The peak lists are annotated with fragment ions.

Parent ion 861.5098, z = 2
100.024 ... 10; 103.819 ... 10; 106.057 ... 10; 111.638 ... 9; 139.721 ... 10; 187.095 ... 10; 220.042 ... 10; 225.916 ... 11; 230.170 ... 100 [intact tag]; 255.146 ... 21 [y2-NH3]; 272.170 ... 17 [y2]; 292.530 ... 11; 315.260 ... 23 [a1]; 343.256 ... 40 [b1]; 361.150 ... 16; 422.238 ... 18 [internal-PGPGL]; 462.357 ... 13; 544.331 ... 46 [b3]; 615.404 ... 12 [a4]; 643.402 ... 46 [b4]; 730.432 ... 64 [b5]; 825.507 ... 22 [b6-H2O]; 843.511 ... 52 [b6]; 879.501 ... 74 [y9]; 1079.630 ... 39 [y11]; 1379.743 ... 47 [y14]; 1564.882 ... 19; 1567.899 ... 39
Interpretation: (tmt)-LSNVSLPGPGLSVPR
Estimated probability: 0.90
Theoretical neutral mass: 1721.0039 Da; Precursor error: +0.7 ppm; Matched intensity: 78%; Bond coverage: 6 of 14; Protein match: Serine/threonine-protein kinase D3 (PRKD3, O94806); Measured neutral mass: 1721.005 Da

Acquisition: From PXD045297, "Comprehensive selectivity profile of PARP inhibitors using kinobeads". Species sampled: Homo sapiens. Experimental condition: material: lysate mix of HEK293, K-562, HepG2 cells and placenta; method: kinobeads pull-down, TMT labelled. Proteins were digested with trypsin.